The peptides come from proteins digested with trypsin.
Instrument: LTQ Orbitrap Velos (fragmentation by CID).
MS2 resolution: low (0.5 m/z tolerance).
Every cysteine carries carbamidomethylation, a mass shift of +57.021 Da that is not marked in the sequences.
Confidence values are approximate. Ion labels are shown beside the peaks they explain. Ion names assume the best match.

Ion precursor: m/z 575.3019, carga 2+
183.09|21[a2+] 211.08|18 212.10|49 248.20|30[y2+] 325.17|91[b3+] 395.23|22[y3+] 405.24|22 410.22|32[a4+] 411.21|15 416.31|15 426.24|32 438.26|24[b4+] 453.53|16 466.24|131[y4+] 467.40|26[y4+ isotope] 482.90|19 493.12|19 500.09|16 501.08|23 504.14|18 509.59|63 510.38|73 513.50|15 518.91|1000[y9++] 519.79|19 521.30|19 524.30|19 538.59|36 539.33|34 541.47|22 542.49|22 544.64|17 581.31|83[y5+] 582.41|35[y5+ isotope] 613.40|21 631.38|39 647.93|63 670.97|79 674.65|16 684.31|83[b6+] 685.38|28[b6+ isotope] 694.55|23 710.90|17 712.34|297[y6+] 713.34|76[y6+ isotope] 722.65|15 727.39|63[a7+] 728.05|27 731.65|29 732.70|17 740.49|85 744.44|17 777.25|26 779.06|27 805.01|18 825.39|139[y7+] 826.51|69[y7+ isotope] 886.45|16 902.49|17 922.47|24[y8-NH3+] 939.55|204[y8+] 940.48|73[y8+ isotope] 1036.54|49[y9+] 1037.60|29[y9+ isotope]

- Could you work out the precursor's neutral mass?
  Taking the proton mass 1.00728 off the m/z and then multiplying by 2 gives 1148.589 Da.

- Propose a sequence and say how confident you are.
  LPNLMDAFTK - 99%

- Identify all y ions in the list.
  y2, y3, y4, y5, y6, y7, y8 and y9.

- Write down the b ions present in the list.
  b3, b4 and b6.

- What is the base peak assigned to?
  What appears at m/z 518.91 is y9++, namely the last 9 residues (PNLMDAFTK), charge 2+.